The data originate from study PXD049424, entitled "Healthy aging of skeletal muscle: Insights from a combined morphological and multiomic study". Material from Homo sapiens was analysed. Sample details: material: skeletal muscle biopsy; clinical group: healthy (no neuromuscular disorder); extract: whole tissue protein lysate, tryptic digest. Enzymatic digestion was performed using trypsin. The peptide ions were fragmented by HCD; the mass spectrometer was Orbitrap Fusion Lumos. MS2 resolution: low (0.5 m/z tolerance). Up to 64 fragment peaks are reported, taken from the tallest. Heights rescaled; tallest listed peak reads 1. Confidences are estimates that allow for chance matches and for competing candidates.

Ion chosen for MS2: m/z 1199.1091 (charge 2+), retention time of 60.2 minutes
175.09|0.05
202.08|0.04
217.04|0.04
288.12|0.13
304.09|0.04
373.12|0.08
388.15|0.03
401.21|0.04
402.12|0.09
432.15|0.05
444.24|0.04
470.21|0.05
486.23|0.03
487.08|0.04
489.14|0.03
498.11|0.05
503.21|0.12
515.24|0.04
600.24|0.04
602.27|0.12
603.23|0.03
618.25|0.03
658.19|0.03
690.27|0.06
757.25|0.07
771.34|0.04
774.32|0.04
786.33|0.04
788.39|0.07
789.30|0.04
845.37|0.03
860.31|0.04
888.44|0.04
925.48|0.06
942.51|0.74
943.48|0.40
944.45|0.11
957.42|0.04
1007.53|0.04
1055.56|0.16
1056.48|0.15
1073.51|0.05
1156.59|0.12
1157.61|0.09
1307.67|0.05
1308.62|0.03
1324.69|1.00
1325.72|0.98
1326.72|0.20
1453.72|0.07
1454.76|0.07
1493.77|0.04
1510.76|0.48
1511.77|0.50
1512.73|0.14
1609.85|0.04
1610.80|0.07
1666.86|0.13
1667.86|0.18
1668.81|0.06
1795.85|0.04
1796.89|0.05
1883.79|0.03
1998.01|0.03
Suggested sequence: ICAINSEGVGEPATLPGSVVAQER, probability 0.99
Elemental formula: C101H169N29O36S
Monoisotopic mass: 2396.2006 Da
Precursor mass error: +1.3 ppm
Bond coverage: 16 of 23
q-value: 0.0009
From protein: Titin (TTN, Q8WZ42)
Species: Homo sapiens
Precursor neutral mass: 2396.204 Da
Peaks accounted for:
175.09|0.05 y1
202.08|0.04 unknown
217.04|0.04 b2
288.12|0.13 b3
304.09|0.04 y2
373.12|0.08 a4
388.15|0.03 unknown
401.21|0.04 b4
402.12|0.09 unknown
432.15|0.05 y3
444.24|0.04 unknown
470.21|0.05 unknown
486.23|0.03 y4-NH3
487.08|0.04 unknown
489.14|0.03 unknown
498.11|0.05 b5-NH3
503.21|0.12 y4
515.24|0.04 b5
600.24|0.04 unknown
602.27|0.12 y5 or b6
603.23|0.03 unknown
618.25|0.03 unknown
658.19|0.03 unknown
690.27|0.06 unknown
757.25|0.07 unknown
771.34|0.04 unknown
774.32|0.04 unknown
786.33|0.04 unknown
788.39|0.07 unknown
789.30|0.04 unknown
845.37|0.03 y8
860.31|0.04 unknown
888.44|0.04 unknown
925.48|0.06 y9-NH3
942.51|0.74 y9
943.48|0.40 y9 13C
944.45|0.11 b10
957.42|0.04 unknown
1007.53|0.04 unknown
1055.56|0.16 y10
1056.48|0.15 unknown
1073.51|0.05 b11
1156.59|0.12 y11
1157.61|0.09 y11 13C
1307.67|0.05 y13-NH3
1308.62|0.03 y13-NH3 13C
1324.69|1.00 y13
1325.72|0.98 y13 13C
1326.72|0.20 unknown
1453.72|0.07 y14
1454.76|0.07 y14 13C
1493.77|0.04 y15-NH3
1510.76|0.48 y15
1511.77|0.50 y15 13C
1512.73|0.14 unknown
1609.85|0.04 unknown
1610.80|0.07 unknown
1666.86|0.13 y17
1667.86|0.18 unknown
1668.81|0.06 unknown
1795.85|0.04 unknown
1796.89|0.05 unknown
1883.79|0.03 unknown
1998.01|0.03 unknown